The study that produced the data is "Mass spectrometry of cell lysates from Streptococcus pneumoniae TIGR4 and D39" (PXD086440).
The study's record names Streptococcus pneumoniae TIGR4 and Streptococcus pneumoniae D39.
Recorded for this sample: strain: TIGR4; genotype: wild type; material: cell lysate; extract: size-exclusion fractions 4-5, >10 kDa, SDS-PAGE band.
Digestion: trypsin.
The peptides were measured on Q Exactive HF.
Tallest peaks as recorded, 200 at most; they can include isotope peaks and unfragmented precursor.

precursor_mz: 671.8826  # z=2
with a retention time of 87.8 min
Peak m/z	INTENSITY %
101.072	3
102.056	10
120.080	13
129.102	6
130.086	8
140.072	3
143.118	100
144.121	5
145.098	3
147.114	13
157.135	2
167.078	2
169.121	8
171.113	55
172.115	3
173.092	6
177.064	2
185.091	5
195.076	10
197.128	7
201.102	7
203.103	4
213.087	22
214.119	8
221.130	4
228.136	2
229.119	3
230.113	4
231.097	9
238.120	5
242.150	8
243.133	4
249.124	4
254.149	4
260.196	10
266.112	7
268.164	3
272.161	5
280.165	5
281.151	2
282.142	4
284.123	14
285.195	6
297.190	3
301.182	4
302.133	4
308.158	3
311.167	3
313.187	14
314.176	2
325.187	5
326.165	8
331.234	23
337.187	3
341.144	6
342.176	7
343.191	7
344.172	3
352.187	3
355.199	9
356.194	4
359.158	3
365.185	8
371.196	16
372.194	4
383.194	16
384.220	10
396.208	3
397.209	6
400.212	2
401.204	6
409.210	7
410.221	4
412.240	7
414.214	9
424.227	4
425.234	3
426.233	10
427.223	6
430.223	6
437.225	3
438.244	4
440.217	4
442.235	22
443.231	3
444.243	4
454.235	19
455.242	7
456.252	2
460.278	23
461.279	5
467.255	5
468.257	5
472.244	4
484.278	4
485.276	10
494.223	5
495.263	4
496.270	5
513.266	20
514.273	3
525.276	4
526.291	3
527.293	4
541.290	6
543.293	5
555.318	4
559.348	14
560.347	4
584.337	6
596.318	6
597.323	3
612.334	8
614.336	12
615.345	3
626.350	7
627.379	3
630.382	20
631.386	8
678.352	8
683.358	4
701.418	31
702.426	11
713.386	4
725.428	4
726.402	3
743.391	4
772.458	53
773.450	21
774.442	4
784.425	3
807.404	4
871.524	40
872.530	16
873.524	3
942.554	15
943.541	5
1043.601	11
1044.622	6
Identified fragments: 147.114 is y1, 260.196 is y2, 331.234 is y3, 460.278 is y4, 559.348 is y5, 630.382 is y6, 701.418 is y7, 772.458 is y8, 871.524 is y9, 942.554 is y10, 1043.601 is y11, 171.113 is b2, 401.204 is b4, 472.244 is b5, 713.386 is b8, 784.425 is b9, 129.102 is y1-H2O, 130.086 is y1-NH3, 282.142 is b3-H2O, 383.194 is b4-H2O, 454.235 is b5-H2O, 143.118 is a2, 272.161 is a3, 444.243 is a5, 145.098 is internal TA-CO, 173.092 is internal TA, 203.103 is internal ET-CO, 213.087 is internal ET-H2O, 214.119 is internal AAA, 229.119 is internal VE, 231.097 is internal ET, 242.150 is internal AVA, 243.133 is internal IE, 284.123 is internal ETA-H2O, 302.133 is internal ETA, 313.187 is internal AVAA, 371.196 is internal AAVE, 102.056 is imm. E, 144.121 is a2 M+1, 172.115 is b2 M+1, 455.242 is b5-H2O M+1, 461.279 is y4 M+1, 560.347 is y5 M+1, 631.386 is y6 M+1, 702.426 is y7 M+1, 872.530 is y9 M+1
Putative peptide: GIETAVAAAVEALK (very high, 99%)
Modifications: none
Precursor error: +0.2 ppm
Bonds covered: 12 of 13
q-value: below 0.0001
Order not fixed by the main ion series: G1-I2